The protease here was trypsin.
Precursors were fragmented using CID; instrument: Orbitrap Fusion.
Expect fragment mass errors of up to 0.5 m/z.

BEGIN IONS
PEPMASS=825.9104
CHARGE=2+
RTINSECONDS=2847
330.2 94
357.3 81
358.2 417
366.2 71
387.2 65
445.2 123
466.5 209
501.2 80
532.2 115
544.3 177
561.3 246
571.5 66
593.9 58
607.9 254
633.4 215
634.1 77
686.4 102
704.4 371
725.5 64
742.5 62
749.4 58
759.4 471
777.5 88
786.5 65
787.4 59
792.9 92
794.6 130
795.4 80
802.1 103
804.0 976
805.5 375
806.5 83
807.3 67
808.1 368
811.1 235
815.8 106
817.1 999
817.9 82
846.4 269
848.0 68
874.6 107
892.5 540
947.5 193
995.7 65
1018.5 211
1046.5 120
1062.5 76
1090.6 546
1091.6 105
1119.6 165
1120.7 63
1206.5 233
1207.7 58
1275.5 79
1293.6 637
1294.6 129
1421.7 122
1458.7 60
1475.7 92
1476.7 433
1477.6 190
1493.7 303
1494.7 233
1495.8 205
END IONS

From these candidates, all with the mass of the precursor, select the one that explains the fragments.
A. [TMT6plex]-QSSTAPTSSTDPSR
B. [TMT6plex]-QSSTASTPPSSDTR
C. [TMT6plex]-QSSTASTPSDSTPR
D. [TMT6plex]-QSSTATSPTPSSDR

The peptide is [TMT6plex]-QSSTATSPTPSSDR (D).

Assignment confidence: 0.99
Fragment annotation: {"330.2": "a1", "358.2": "b1", "445.2": "b2", "532.2": "b3", "544.3": "y5-NH3", "561.3": "y5", "633.4": "b4", "686.4": "b5-H2O", "704.4": "b5", "742.5": "y7-NH3", "759.4": "y7", "777.5": "a6", "805.5": "b6", "806.5": "b6 13C", "817.1": "precursor-H2O++", "846.4": "y8", "874.6": "b7-H2O", "892.5": "b7", "947.5": "y9", "1018.5": "y10", "1062.5": "a9", "1090.6": "b9", "1091.6": "b9 13C", "1119.6": "y11", "1120.7": "y11 13C", "1206.5": "y12", "1275.5": "y13-H2O", "1293.6": "y13", "1294.6": "y13 13C", "1458.7": "b13-H2O", "1476.7": "b13", "1477.6": "b13 13C"}